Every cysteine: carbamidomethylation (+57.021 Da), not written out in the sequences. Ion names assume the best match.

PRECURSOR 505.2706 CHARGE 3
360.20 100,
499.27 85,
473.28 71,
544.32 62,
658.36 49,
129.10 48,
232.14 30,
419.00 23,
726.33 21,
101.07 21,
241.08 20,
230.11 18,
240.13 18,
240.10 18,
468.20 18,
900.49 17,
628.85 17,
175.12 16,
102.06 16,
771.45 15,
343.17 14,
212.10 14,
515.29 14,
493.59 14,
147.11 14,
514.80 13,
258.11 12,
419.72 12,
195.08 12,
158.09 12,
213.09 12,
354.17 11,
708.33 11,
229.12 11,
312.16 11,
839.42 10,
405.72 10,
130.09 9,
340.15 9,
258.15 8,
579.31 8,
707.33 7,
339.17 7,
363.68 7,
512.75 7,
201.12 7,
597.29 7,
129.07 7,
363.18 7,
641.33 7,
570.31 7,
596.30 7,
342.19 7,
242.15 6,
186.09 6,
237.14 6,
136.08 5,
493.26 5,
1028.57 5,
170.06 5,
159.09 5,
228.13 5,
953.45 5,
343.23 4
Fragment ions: 175.12 -> y1 +R, 232.14 -> y2 +G, 360.20 -> y3 +Q, 473.28 -> y4 +L, 237.14 -> y4 2+, 544.32 -> y5 +A, 658.36 -> y6 +N, 771.45 -> y7 +L, 900.49 -> y8 +E, 1028.57 -> y9 +K, 514.80 -> y9 2+, 579.31 -> y10 2+ +E, 628.85 -> y11 2+ +V, 258.11 -> b2 +QE, 158.09 -> y1-NH3, 342.19 -> y3-H2O, 343.17 -> y3-NH3, 641.33 -> y6-NH3, 570.31 -> y10-H2O 2+, 240.10 -> b2-H2O, 241.08 -> b2-NH3, 339.17 -> b3-H2O, 340.15 -> b3-NH3, 596.30 -> b5-H2O, 597.29 -> b5-NH3, 726.33 -> b6-NH3, 363.18 -> b6-H2O 2+, 839.42 -> b7-NH3, 419.72 -> b7-H2O 2+, 953.45 -> b8-NH3, 512.75 -> b9-NH3 2+, 101.07 -> a1, 230.11 -> a2, 499.27 -> parent-H2O 3+, 186.09 -> internal NA, 201.12 -> internal EV-CO, 228.13 -> internal LN, 229.12 -> internal EV, 240.13 -> internal EK-H2O, 242.15 -> internal LQ, 258.15 -> internal EK, 102.06 -> imm E
Top hit: QEVEKELNALQGR (prob. 99%)
Monoisotopic mass: 1512.7896 Da
Cleavages seen: 11 of 12
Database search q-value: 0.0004
Precursor neutral mass: 1512.790 Da

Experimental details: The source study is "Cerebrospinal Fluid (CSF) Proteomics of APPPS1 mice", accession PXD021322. The sample is from Mus musculus. The sample: material: cerebrospinal fluid; time: adult. The proteins underwent trypsin digestion. The mass spectrometer used was Q Exactive, with HCD as the fragmentation method.